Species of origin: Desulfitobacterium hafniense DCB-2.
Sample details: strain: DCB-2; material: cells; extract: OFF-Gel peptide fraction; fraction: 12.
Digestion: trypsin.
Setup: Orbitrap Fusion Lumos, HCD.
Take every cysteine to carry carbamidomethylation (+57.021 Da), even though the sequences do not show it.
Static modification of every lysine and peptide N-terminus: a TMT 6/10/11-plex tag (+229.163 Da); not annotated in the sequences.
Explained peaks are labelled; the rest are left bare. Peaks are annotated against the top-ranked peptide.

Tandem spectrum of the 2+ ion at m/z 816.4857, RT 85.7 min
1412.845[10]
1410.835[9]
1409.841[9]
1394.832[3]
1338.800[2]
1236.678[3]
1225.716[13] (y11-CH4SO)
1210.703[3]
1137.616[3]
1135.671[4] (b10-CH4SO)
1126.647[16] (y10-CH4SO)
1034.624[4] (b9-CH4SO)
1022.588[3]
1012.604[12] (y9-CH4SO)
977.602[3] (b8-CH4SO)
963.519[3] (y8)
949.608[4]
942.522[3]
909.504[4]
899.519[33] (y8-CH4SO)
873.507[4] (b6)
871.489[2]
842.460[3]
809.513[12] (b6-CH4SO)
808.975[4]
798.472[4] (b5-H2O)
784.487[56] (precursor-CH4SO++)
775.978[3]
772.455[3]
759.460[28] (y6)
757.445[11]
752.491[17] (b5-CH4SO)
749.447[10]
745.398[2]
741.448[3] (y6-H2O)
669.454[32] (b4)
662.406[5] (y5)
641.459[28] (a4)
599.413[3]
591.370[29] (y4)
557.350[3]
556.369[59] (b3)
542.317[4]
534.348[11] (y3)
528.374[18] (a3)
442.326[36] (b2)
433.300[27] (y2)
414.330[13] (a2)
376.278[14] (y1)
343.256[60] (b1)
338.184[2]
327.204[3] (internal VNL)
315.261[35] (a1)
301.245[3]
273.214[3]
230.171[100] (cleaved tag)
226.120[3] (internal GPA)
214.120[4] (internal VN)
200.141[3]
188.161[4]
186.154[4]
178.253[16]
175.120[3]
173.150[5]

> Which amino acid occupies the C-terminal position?
Lysine, i.e. K.

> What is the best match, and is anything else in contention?
LVNLM[Oxidation]GPAGTGK (high, 99%)

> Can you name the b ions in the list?
b1, b2, b3, b4 and b6.

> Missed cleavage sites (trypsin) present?
No missed cleavages.

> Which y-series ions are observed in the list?
y1, y2, y3, y4, y5, y6 and y8.

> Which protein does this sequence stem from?
PhoH family protein (Dhaf_3602, B8FQT2), residues 242 to 253.